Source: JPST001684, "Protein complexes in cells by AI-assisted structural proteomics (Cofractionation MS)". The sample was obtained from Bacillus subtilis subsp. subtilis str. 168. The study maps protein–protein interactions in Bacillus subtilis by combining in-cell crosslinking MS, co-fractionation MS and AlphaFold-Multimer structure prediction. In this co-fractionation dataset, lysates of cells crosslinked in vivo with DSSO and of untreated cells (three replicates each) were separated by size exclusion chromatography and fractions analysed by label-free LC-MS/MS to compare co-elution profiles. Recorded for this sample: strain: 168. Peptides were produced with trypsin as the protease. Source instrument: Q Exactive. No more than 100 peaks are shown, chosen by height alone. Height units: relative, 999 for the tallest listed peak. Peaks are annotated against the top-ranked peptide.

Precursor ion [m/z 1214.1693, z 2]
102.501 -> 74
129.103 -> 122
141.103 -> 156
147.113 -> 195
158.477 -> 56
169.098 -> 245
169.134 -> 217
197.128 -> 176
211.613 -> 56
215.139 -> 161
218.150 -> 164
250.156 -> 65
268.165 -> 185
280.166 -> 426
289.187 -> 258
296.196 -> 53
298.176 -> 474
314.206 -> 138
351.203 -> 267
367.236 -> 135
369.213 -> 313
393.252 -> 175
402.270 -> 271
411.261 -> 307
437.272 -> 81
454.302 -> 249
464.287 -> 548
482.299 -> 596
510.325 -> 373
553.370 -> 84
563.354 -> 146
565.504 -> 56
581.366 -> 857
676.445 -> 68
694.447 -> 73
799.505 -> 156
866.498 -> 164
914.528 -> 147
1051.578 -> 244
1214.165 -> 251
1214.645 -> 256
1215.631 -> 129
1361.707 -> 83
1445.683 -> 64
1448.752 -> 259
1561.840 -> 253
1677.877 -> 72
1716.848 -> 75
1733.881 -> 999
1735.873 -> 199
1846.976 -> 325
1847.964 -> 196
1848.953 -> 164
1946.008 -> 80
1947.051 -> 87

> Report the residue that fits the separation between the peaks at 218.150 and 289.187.
The peaks are 71.037 apart, matching alanine (A) with residue mass 71.037.

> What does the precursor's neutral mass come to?
Multiplying (m/z − 1.00728) by 2 gives a neutral mass of 2426.324 Da.

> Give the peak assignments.
129.103 [y1-H2O], 141.103 [a2], 147.113 [y1], 169.098 [b2], 169.134 [internal PV-CO], 197.128 [internal PV], 215.139 [internal TL], 218.150 [y2], 250.156 [b3-H2O], 268.165 [b3], 280.166 [internal PVT-H2O], 289.187 [y3], 296.196 [internal VTL-H2O], 298.176 [internal PVT], 314.206 [internal VTL], 351.203 [b4-H2O], 369.213 [b4], 402.270 [y4], 411.261 [internal PVTL], 454.302 [a5], 464.287 [b5-H2O], 482.299 [b5], 510.325 [internal PVTLV], 553.370 [a6], 563.354 [b6-H2O], 581.366 [b6], 676.445 [b7-H2O], 694.447 [b7], 799.505 [y8], 866.498 [b9], 914.528 [y9], 1051.578 [y10], 1214.165 [p(2+)], 1361.707 [y12], 1448.752 [y13], 1561.840 [y14], 1716.848 [y16-NH3], 1733.881 [y16], 1846.976 [y17], 1847.964 [y17 isotope], 1848.953 [y17 2nd isotope]

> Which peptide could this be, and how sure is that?
APVTLVIGDLSFYHDLNGLLAAK (99%)

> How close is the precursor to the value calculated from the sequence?
Error in ppm: +1.3 (calculated m/z 1214.1677).

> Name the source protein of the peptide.
2-succinyl-5-enolpyruvyl-6-hydroxy-3-cyclohexene-1-carboxylate synthase (menD, P23970), residues 449 to 471.

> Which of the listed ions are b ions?
b2, b3, b4, b5, b6, b7 and b9.

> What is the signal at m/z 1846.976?
m/z 1846.976 is identified as y17, representing the last 17 residues (IGDLSFYHDLNGLLAAK), charge 1+.